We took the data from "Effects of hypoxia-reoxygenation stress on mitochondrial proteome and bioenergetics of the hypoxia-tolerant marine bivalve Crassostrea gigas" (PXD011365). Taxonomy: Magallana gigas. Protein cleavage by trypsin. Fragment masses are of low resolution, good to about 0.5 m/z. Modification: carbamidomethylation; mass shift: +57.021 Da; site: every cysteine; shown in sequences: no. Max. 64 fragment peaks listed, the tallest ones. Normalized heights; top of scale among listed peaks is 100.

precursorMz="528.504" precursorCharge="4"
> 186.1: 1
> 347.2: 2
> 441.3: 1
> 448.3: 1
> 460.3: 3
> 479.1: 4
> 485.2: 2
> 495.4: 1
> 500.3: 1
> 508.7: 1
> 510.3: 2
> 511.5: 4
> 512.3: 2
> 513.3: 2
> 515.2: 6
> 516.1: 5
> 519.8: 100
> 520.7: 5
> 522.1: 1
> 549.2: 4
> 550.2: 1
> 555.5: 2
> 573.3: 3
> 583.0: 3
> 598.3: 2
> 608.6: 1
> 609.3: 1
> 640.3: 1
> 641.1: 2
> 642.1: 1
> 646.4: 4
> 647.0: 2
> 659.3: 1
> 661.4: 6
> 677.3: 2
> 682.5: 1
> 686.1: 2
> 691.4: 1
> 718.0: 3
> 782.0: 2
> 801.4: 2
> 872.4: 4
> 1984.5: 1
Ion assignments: 549.2 is y5, 661.4 is b12++, 718.0 is b13++, 479.1 is b13+++, 646.4 is b18+++, 485.2 is b5-H2O, 550.2 is y5 iso1
What it could be: {"DGSDKNIGDKQYLQTTGDR": "99%"}
Mods: none; Monoisotopic mass: 2109.9927 Da; Bond coverage: 4 of 18; Order not fixed by the main ion series: D1-Y12, T15-D18